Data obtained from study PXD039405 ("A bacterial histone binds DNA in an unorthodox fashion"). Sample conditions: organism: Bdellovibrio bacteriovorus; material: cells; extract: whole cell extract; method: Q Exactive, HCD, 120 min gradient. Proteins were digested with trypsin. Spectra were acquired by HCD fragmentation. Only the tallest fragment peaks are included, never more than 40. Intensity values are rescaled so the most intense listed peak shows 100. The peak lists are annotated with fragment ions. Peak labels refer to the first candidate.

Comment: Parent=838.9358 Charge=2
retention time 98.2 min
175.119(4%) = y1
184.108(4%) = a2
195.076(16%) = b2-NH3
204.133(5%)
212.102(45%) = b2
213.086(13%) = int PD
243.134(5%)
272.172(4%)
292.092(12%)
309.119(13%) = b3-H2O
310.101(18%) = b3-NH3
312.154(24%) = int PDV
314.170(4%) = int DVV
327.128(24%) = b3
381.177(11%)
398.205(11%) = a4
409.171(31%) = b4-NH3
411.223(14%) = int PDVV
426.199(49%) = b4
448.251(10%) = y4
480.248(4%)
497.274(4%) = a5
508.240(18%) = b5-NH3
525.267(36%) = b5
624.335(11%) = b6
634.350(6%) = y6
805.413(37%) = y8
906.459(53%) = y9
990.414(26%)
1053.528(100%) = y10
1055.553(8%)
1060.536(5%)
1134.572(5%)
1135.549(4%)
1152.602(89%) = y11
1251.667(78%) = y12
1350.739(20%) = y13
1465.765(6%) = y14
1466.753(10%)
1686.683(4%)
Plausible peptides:
* NPDVVVFTGNSVSSVR, 99%
Modified residues: none
Molecular formula: C72H117N21O25
Mass error: +2.4 ppm
Matched intensity: 88%
Bonds covered: 10 of 15
Protein's organism: Bdellovibrio bacteriovorus
Residues whose order the peaks leave open: N1-P2, G9-N10, S11-V12, S13-V15